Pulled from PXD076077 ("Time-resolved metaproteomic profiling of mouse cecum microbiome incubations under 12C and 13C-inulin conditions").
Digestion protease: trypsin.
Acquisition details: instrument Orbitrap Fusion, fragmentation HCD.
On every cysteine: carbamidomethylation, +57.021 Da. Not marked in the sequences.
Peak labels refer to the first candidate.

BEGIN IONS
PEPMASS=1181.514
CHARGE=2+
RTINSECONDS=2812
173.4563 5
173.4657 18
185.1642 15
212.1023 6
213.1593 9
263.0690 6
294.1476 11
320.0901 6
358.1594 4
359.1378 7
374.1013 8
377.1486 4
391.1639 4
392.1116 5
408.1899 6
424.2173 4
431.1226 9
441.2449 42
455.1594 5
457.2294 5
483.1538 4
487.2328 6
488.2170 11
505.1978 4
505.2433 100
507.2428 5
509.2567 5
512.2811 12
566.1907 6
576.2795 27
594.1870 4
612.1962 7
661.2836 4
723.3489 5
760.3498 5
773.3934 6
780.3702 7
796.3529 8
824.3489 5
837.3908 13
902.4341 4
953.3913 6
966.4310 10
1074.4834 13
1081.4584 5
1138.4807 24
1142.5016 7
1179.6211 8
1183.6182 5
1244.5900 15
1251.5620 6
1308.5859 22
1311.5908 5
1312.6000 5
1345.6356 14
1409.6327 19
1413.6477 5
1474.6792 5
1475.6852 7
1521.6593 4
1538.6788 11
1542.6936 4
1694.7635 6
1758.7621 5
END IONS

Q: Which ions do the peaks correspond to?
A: a2 185.1642, internal-PN 212.1023, b2 213.1593, internal-DM(+15.99) 263.0690, y2 294.1476, internal-DM(+15.99)G 320.0901, internal-LED 358.1594, internal-PNM(+15.99) 359.1378, internal-EDM(+15.99)-H2O 374.1013, y3-NH3 391.1639, internal-EDM(+15.99) 392.1116, y3 408.1899, y4-CH4SO 441.2449, b4 457.2294, internal-DM(+15.99)GY 483.1538, y4-H2O 487.2328, y4-NH3 488.2170, internal-LEDM(+15.99) 505.1978, y4 505.2433, y5-CH4SO 512.2811, y5 576.2795, b6 661.2836, y6 723.3489, b7-CH4SO 760.3498, y8-CH4SO 773.3934, y7 780.3702, a7 796.3529, b7 824.3489, y8 837.3908, y9-CH4SO 902.4341, b8 953.3913, y9 966.4310, y11-CH4SO 1074.4834, y10 1081.4584, y11 1138.4807, y13-CH4SO 1244.5900, y12 1251.5620, y13 1308.5859, y14-CH4SO 1345.6356, y14 1409.6327, y15-CH4SO 1474.6792, y15-CH4SO isotope 1475.6852, y15-NH3 1521.6593, y15 1538.6788, y17-CH4SO 1694.7635, y17 1758.7621

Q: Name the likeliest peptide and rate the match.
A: VLEDM(+15.99)GYETGLGDEGGFAPNM(+15.99)K 99%

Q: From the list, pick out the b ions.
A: b2, b4, b6, b7 and b8.

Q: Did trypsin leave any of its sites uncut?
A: The peptide contains none.